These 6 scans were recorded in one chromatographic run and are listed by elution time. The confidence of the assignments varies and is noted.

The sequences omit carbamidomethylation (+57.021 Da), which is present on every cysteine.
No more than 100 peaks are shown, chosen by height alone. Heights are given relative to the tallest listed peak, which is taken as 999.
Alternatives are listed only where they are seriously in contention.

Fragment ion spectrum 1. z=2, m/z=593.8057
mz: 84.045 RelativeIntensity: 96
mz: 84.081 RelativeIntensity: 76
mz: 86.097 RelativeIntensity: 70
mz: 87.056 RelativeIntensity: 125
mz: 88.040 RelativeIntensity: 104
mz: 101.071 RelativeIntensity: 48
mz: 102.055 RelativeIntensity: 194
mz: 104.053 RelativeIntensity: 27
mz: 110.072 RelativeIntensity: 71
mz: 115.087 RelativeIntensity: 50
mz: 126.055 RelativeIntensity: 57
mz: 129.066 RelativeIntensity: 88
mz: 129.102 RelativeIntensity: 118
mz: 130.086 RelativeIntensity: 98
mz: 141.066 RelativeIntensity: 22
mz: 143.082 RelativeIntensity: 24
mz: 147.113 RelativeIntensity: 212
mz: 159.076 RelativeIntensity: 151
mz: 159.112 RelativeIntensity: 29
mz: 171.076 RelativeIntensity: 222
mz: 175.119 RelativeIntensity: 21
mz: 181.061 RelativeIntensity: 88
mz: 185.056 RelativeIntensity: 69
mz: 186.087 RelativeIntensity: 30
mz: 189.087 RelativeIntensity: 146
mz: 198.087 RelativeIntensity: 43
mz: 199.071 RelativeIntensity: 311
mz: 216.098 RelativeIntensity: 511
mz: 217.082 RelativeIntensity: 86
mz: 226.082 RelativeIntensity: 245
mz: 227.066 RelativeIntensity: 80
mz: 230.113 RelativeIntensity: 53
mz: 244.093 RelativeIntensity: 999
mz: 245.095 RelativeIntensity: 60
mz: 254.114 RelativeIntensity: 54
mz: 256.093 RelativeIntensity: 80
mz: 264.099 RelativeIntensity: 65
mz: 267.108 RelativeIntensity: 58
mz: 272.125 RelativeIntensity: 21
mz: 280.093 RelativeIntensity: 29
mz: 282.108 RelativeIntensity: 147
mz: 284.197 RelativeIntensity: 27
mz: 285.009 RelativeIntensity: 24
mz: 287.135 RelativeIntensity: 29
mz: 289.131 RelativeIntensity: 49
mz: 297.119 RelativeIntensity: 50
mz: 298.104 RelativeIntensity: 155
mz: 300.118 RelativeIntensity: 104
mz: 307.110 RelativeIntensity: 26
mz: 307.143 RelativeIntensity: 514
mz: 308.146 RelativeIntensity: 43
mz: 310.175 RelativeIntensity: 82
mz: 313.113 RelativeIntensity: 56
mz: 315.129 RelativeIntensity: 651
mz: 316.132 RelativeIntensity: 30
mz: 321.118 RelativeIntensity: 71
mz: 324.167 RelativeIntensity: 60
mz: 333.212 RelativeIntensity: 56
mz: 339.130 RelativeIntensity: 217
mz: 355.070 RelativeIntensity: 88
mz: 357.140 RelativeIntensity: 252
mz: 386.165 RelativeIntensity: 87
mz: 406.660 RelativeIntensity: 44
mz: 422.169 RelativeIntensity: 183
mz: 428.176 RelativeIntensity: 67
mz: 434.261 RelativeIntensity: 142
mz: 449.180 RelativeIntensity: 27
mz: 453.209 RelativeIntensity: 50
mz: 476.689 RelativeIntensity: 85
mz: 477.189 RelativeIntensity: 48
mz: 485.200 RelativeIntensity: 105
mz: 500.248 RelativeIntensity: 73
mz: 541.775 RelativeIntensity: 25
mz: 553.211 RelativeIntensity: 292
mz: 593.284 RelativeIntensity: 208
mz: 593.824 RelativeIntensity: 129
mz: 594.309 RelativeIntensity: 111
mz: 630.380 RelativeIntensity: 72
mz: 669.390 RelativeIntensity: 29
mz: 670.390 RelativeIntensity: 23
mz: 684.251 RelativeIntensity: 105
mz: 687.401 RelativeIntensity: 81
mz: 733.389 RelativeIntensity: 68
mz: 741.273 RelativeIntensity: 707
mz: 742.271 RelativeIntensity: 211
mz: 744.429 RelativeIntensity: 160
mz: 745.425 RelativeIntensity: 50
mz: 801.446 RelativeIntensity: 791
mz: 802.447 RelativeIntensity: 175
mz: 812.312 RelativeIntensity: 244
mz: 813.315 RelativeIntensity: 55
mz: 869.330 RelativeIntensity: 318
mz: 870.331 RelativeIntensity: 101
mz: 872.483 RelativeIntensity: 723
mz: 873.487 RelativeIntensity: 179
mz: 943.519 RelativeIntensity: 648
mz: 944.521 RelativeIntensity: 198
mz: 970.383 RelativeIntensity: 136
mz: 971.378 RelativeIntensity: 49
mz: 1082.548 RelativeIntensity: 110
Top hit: unidentified
Several fragments fit a peptide of similar m/z: ESTGAGMMDCK/2 at m/z 593.73, with 147.113 is y1, 217.082 is b2, 307.143 is y2, 422.169 is y3, 553.211 is y4, 684.251 is y5, 741.273 is y6, 812.312 is y7, 869.330 is y8, 970.383 is y9

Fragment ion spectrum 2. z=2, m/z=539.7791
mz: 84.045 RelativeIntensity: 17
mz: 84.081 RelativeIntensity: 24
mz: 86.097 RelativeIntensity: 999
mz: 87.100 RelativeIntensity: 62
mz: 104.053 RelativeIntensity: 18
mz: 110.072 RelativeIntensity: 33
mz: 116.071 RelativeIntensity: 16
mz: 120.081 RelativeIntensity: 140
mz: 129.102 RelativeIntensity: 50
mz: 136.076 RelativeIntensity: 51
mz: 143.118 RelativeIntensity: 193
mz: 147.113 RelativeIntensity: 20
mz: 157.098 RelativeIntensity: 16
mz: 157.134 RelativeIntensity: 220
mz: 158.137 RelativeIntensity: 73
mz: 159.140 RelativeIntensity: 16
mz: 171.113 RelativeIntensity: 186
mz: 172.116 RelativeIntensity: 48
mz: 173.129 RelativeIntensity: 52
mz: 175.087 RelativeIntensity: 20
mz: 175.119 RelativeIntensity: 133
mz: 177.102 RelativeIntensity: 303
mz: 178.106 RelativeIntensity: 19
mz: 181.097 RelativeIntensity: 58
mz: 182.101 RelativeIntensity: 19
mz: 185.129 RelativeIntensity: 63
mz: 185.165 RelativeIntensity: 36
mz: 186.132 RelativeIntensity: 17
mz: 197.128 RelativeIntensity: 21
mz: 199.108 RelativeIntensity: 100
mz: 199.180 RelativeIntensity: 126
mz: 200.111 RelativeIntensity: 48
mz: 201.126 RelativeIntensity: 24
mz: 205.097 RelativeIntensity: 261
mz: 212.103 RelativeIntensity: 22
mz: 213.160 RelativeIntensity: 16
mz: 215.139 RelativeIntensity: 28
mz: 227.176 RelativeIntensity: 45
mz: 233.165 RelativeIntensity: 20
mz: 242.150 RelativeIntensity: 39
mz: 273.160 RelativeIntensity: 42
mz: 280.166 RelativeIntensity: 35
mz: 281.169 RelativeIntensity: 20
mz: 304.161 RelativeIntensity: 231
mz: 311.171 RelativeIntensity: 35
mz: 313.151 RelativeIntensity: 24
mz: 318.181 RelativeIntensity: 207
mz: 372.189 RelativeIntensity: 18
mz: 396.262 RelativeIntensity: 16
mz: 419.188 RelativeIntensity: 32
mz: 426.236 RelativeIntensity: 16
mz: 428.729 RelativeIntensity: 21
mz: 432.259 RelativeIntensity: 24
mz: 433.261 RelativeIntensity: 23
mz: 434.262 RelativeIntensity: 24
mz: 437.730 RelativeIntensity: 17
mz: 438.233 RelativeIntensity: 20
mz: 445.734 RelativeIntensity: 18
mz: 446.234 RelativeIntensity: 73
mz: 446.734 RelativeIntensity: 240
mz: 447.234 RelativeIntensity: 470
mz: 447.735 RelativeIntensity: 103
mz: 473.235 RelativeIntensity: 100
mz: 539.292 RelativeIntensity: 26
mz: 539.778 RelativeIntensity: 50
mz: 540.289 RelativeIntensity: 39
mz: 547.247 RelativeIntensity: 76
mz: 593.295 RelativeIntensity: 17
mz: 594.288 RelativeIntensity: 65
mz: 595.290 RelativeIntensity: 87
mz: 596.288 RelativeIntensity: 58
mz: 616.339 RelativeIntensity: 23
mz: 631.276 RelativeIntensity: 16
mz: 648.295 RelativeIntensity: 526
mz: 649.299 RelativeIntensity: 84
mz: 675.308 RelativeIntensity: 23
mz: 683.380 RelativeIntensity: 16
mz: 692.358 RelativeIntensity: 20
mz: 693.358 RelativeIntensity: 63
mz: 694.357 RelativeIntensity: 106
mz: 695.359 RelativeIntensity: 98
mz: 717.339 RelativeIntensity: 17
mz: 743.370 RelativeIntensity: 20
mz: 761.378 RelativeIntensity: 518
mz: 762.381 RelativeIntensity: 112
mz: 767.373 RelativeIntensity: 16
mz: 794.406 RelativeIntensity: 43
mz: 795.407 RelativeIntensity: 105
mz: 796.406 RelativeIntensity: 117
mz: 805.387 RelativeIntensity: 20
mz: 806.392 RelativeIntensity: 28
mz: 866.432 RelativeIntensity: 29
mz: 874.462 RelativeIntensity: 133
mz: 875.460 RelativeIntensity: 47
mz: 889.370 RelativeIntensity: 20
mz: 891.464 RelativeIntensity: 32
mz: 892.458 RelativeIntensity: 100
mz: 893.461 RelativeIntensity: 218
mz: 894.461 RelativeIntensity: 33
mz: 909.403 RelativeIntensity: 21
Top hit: GFIITQDER
Confidence: very high, 99%
Assignments: 175.119 is y1, 304.161 is y2, 419.188 is y3, 547.247 is y4, 648.295 is y5, 761.378 is y6, 874.462 is y7, 205.097 is b2, 318.181 is b3, 743.370 is y6-H2O, 372.189 is y6-H2O++, 428.729 is y7-H2O++, 177.102 is a2, 539.778 is precursor++, 197.128 is int. IT-H2O, 199.180 is int. II-CO, 215.139 is int. IT, 227.176 is int. II, 84.045 is Imm-E-H2O, 86.097 is Imm-L/I, 120.081 is Imm-F, 87.100 is Imm-L/I M+1, 178.106 is a2 M+1, 649.299 is y5 M+1, 762.381 is y6 M+1, 875.460 is y7 M+1

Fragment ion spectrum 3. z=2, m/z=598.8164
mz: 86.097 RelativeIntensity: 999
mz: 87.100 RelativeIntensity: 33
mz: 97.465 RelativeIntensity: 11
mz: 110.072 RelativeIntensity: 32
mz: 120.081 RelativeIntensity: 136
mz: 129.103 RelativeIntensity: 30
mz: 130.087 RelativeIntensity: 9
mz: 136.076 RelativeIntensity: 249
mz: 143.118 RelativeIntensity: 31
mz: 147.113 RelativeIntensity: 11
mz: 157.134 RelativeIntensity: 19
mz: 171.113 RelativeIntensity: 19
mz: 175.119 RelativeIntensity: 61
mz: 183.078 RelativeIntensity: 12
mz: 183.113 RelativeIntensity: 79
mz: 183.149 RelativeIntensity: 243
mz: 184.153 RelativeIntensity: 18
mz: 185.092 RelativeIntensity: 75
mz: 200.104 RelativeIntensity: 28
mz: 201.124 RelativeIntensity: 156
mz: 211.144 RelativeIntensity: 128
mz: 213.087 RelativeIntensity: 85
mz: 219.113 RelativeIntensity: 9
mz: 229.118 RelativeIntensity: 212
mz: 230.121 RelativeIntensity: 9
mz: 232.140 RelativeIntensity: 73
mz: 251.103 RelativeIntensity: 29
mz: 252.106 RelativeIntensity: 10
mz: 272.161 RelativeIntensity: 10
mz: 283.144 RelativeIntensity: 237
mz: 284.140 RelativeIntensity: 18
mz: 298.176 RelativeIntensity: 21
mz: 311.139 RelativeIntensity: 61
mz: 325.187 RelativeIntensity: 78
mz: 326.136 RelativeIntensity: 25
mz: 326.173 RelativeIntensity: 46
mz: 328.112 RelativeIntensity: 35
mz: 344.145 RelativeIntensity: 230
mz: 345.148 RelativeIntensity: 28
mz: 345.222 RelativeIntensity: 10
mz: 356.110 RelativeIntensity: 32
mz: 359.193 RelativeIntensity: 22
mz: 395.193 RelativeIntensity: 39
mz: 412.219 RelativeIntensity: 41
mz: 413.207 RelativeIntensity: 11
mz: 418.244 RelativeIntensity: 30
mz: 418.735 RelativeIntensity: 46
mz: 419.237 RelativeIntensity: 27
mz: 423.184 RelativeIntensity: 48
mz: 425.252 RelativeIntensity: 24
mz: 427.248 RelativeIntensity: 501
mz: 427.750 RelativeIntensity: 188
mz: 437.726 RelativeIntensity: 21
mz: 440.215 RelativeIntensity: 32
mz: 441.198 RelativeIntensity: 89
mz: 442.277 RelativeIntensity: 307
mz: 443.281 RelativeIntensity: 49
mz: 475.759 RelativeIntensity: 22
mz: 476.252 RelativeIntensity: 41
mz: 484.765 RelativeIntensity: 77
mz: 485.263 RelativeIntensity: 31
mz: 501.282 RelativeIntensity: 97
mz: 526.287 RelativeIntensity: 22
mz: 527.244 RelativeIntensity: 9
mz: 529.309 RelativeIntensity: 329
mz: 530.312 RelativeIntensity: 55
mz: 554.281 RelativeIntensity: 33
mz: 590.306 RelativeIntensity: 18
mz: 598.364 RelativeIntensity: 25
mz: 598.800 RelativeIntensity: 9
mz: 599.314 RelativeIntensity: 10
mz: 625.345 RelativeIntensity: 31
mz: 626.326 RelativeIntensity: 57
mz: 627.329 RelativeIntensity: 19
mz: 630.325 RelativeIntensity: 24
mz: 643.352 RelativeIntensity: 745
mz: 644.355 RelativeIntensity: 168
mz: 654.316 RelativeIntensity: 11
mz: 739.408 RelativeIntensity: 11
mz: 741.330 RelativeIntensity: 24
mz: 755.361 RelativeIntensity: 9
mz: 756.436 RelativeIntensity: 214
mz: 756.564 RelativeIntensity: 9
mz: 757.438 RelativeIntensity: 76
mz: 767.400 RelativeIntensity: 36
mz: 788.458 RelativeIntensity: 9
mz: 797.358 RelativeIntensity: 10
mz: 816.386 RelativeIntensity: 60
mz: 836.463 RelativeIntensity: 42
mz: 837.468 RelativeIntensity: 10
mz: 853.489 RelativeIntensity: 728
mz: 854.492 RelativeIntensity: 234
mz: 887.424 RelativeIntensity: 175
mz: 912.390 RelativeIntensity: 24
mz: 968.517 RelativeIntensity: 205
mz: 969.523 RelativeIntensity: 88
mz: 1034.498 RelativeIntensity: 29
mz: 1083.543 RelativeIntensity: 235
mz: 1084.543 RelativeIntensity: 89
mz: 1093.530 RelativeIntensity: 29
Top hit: unidentified

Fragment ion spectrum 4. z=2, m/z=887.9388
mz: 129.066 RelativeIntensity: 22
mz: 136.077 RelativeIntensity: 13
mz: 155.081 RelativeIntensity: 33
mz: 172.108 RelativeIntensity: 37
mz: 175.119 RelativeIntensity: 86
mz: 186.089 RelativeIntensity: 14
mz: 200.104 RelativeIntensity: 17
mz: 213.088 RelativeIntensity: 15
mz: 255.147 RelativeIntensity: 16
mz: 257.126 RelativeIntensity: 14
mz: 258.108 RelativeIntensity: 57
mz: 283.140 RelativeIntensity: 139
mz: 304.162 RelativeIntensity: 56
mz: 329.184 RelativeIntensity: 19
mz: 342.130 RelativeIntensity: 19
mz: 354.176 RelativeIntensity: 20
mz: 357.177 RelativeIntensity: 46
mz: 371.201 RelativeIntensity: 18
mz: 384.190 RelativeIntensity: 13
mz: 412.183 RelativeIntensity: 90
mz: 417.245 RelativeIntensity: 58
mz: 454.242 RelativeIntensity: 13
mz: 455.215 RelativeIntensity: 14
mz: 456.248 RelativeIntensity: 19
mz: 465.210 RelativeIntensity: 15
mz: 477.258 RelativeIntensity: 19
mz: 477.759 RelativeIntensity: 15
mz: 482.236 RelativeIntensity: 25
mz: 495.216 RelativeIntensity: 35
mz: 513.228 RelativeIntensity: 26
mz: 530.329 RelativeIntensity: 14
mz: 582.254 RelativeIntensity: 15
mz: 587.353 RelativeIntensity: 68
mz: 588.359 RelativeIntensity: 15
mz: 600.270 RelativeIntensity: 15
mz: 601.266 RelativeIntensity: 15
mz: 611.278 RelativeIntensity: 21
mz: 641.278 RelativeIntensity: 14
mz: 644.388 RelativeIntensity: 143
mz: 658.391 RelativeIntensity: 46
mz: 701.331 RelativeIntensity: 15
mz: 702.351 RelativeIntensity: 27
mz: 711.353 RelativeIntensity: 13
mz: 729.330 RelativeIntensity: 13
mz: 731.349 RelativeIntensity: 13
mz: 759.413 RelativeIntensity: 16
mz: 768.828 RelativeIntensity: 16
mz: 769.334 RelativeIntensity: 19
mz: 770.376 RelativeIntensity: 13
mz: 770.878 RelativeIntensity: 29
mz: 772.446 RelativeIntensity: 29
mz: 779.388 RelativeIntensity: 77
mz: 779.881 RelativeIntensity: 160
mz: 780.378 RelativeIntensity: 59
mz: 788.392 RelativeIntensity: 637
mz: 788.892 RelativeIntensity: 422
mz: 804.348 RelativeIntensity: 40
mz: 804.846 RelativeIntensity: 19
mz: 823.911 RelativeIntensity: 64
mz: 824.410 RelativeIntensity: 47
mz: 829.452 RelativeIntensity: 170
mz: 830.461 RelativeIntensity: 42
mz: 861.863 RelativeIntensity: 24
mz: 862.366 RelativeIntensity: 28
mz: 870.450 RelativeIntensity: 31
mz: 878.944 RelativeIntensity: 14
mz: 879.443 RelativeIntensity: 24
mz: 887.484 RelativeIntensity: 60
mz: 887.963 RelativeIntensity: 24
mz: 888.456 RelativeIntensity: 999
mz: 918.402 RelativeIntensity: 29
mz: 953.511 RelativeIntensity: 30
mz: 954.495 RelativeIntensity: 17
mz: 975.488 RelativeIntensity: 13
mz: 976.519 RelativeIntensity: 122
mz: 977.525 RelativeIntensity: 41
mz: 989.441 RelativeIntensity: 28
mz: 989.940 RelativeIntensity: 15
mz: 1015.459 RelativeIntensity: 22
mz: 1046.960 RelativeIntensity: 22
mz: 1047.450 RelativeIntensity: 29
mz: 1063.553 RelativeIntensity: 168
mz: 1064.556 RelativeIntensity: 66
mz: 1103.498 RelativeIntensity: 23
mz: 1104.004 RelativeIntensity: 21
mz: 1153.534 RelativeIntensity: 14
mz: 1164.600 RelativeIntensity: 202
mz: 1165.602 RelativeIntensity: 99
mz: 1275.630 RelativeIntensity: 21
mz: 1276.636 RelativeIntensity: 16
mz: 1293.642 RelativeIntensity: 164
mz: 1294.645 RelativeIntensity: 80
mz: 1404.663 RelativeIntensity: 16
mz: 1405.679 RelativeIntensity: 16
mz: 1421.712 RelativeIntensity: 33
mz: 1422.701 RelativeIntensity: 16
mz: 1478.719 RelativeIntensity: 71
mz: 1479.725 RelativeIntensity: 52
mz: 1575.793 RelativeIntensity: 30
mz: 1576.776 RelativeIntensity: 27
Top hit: no peptide assigned

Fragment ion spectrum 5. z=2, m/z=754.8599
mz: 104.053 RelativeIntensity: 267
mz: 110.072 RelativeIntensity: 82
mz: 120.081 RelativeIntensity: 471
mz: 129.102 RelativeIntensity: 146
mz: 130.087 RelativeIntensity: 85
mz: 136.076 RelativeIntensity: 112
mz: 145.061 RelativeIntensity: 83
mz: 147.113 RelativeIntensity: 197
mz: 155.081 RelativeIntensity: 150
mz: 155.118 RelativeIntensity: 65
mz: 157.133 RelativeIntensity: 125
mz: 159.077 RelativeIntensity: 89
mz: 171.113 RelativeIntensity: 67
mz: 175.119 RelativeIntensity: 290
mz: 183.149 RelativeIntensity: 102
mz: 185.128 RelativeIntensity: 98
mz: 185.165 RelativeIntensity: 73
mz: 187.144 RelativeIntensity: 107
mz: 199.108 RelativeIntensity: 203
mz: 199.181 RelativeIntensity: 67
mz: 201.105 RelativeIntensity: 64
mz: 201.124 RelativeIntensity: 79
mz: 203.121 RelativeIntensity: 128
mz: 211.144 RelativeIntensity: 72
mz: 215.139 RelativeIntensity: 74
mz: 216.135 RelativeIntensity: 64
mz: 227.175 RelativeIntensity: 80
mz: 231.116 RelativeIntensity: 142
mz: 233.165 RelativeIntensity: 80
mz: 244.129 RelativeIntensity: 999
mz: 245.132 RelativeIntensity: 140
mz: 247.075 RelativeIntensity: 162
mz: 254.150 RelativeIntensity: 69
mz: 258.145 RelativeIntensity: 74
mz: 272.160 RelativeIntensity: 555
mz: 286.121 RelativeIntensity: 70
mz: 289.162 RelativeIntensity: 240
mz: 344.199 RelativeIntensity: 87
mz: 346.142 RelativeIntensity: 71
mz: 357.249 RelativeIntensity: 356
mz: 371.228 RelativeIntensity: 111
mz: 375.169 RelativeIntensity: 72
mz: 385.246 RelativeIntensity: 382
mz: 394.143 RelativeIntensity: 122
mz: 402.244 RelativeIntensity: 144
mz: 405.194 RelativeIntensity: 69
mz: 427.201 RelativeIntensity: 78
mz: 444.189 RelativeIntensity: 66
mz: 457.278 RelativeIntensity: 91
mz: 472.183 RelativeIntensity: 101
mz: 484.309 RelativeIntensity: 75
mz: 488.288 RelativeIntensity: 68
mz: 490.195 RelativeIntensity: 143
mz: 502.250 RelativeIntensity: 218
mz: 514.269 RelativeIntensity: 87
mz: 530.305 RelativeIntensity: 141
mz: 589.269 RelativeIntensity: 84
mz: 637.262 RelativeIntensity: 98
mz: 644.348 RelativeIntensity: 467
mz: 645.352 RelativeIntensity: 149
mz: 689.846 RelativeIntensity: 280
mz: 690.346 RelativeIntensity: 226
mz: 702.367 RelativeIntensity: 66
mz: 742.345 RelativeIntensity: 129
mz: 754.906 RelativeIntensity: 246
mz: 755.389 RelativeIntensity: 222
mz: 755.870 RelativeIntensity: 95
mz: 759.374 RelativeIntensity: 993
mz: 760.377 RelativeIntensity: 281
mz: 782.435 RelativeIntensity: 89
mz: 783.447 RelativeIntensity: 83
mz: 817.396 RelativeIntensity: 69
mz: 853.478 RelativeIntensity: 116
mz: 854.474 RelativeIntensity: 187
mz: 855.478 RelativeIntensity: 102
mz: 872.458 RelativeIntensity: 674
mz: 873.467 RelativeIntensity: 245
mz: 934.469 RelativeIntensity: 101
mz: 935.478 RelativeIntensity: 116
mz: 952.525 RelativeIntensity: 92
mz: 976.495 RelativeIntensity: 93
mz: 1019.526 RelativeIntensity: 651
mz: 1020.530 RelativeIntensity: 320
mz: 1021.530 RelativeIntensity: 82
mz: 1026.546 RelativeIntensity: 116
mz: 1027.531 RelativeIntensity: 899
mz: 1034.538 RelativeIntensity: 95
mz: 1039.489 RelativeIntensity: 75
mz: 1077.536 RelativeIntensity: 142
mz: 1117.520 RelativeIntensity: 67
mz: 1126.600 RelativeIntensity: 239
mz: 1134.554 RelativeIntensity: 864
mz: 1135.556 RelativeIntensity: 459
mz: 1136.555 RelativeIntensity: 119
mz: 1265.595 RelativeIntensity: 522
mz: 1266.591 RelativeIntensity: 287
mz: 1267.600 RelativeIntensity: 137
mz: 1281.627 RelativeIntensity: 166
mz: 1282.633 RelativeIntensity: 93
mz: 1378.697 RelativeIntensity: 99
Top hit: no peptide assigned

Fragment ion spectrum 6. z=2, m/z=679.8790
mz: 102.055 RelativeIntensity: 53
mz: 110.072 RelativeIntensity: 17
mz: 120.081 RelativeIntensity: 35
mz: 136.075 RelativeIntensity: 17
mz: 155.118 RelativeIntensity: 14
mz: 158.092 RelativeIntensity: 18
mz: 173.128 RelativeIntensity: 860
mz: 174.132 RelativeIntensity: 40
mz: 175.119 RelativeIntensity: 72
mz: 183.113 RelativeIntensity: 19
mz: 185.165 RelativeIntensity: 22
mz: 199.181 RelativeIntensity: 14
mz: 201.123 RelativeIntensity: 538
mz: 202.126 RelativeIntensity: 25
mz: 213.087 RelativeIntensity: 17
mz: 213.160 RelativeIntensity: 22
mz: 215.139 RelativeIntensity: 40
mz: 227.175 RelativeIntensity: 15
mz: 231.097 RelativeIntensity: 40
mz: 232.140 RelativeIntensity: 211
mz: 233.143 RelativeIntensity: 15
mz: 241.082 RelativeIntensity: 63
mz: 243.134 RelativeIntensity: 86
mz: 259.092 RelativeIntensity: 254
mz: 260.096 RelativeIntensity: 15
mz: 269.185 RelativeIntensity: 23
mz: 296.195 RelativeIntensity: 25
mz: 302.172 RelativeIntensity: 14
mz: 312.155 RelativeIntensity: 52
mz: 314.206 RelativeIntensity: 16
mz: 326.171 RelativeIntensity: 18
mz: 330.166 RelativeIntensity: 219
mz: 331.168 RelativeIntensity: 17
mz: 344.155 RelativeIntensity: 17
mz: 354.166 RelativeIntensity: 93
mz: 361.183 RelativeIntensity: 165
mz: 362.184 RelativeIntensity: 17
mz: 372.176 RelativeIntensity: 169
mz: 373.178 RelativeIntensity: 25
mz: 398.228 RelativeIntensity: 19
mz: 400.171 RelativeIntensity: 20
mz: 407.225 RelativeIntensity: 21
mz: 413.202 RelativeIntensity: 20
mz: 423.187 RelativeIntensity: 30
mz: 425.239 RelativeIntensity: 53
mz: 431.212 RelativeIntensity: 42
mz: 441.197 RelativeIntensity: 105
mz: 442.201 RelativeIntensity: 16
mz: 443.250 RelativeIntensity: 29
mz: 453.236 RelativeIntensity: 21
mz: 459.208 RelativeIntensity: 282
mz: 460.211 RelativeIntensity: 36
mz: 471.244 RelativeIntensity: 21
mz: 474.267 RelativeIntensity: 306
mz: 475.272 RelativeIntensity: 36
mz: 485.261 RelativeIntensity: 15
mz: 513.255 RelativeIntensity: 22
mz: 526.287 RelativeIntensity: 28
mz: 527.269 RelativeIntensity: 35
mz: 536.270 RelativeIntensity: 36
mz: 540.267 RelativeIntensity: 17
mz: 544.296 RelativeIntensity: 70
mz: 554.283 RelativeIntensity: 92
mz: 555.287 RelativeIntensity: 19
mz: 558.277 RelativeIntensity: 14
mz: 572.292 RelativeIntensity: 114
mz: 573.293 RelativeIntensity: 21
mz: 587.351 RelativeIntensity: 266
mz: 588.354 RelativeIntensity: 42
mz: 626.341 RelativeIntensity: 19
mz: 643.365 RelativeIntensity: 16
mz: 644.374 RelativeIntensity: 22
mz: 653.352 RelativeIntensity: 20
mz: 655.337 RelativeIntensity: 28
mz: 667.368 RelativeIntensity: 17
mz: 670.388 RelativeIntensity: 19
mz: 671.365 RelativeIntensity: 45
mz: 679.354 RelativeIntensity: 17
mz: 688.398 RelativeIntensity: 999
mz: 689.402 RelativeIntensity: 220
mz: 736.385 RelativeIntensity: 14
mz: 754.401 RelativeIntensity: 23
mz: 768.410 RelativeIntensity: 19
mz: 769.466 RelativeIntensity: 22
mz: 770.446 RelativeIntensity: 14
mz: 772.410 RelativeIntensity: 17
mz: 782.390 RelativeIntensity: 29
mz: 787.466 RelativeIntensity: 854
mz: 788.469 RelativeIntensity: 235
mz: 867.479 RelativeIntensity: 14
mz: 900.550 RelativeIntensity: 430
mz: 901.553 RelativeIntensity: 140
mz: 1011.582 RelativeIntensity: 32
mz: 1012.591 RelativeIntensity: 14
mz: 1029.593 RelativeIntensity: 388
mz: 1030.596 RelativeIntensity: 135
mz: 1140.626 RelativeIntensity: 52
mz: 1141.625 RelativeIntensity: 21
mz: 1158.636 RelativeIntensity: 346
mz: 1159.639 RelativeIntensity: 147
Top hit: unassigned

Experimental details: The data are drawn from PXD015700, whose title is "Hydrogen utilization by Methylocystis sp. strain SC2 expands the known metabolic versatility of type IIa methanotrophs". The sample originates from Methylocystis hydrogenophila. Enzymatic digestion was performed using trypsin. Mass spectrometer used: Q Exactive.